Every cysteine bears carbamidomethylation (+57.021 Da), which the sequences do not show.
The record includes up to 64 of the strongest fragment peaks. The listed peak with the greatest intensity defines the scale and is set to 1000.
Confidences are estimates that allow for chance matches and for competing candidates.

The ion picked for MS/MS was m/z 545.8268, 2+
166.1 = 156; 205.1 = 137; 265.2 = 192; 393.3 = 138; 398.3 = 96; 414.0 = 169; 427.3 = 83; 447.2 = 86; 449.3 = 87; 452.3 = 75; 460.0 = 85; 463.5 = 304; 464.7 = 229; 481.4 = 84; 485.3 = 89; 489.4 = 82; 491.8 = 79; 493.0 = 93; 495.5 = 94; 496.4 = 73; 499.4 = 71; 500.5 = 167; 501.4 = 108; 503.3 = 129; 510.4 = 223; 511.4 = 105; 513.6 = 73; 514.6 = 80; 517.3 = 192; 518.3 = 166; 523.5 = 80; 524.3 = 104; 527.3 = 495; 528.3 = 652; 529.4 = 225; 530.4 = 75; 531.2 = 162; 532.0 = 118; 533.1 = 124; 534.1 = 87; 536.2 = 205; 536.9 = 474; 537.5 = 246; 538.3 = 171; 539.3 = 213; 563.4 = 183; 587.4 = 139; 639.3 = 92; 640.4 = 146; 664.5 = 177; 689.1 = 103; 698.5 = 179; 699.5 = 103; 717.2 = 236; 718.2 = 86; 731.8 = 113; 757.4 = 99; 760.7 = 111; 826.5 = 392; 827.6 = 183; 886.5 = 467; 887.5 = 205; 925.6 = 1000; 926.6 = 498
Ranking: {"ALELTGLKVF": 0.98}
Modifications: none
Elemental formula: C52H87N11O14
Calculated monoisotopic mass: 1089.6434 Da
Precursor mass error: -4.0 ppm
Intensity explained: 45%
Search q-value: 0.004
From protein: Nucleolin (NCL, P19338)
Position in protein: 363-372
Taxon: Homo sapiens
Neutral mass: 1089.639 Da
Fragment ions: y1 (166.1); y2 (265.2); y3 (393.3); b4 (427.3); b9^2+ (463.5); y4-NH3 (489.4); y9^2+ or b5-H2O (510.4); b5 (528.3); b5 13C (529.4); p-H2O^2+ (536.9); y5 (563.4); y6 (664.5); b7 (698.5); b7 13C (699.5); b8 (826.5); b8 13C (827.6); b9 (925.6); b9 13C (926.6)

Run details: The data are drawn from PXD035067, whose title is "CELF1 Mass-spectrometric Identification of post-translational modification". Material from Homo sapiens was analysed. Sample details: strain: MCF-10A; material: cells, GFP-CELF1 immunoprecipitate gel band; genotype: overexpression of GFP-tagged wild-type CELF1; extract: trypsin digest. Proteins were subjected to digestion with trypsin. Mass spectrometer Orbitrap Fusion Lumos, fragmentation CID. Fragment tolerance: 0.5 m/z.